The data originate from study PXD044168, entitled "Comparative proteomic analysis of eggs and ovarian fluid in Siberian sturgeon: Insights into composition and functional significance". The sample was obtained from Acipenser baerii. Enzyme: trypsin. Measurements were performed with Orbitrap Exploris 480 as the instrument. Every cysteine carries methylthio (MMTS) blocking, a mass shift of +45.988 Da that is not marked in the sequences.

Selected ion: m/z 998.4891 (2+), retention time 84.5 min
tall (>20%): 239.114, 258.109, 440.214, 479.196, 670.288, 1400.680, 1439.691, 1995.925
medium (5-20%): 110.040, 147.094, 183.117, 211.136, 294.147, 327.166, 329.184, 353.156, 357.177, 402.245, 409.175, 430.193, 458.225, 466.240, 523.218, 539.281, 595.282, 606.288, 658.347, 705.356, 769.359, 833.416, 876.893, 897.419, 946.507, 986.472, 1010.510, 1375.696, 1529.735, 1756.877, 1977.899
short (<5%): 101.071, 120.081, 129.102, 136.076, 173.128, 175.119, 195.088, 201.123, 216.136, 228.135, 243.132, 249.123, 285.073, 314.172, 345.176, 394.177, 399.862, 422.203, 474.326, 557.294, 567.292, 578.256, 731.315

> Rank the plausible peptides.
* (ac)-ASGVTVTDNVIQVFNDM(ox)K (0.99)

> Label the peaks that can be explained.
294.147 is y_2; 409.175 is y_3; 523.218 is y_4; 670.288 is y_5; 769.359 is y_6; 897.419 is y_7; 1010.510 is y_8; 1439.691 is y_12; 258.109 is b_3; 357.177 is b_4; 458.225 is b_5; 557.294 is b_6; 658.347 is b_7; 986.472 is b_10; 129.102 is y_1-18; 345.176 is y_3-64; 606.288 is y_5-64; 705.356 is y_6-64; 833.416 is y_7-64; 946.507 is y_8-64; 1375.696 is y_12-64; 440.214 is b_5-18; 539.281 is b_6-18; 329.184 is a_4; 430.193 is VTDN internal; 101.071 is immonium Q; 120.081 is immonium F

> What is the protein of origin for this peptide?
Atlastin-3 (EOD39_18645, A0A444V069, Acipenser ruthenus), residues 308 to 325; the same sequence is also encoded elsewhere (other genes: 1).

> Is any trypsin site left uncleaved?
The peptide contains none.